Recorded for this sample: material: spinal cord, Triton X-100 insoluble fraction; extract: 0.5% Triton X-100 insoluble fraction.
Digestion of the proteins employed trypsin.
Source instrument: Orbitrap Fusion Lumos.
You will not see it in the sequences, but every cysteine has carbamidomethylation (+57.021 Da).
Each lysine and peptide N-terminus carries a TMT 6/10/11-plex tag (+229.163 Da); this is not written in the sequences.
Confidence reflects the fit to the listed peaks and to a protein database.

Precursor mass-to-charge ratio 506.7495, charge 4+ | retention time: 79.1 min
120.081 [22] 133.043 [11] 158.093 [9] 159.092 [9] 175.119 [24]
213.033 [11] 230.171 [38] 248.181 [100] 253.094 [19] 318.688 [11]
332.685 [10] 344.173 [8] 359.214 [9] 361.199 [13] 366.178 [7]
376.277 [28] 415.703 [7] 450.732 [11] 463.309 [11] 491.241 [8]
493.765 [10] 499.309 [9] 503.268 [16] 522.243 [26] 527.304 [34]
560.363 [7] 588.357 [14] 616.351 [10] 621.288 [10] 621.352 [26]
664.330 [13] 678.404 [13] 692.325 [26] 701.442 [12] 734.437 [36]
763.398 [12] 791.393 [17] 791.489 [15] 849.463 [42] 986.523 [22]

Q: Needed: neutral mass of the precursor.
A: Result 2022.969 Da; calc: (m/z − 1.00728) × 4.

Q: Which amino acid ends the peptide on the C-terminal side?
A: That is arginine (R).

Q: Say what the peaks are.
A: imm. F = 120.081 | imm. C(cam) = 133.043 | y1-NH3+ = 158.093 | imm. W = 159.092 | y1+ = 175.119 | intact tag = 230.171 | y2-NH3+ = 344.173 | y2+ = 361.199 | HDL internal = 366.178 | y3-NH3+ = 491.241 | y7++ = 493.765 | b4+ = 621.288 | y4+ = 621.352 | y5+ = 734.437 | y6+ = 849.463 | y7+ = 986.523

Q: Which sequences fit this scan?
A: SCGSSCAVHDLIFWR [secure, 99%]

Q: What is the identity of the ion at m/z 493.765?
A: The peak at m/z 493.765 is assigned to y7++, which represents the last 7 residues (HDLIFWR), charge 2+.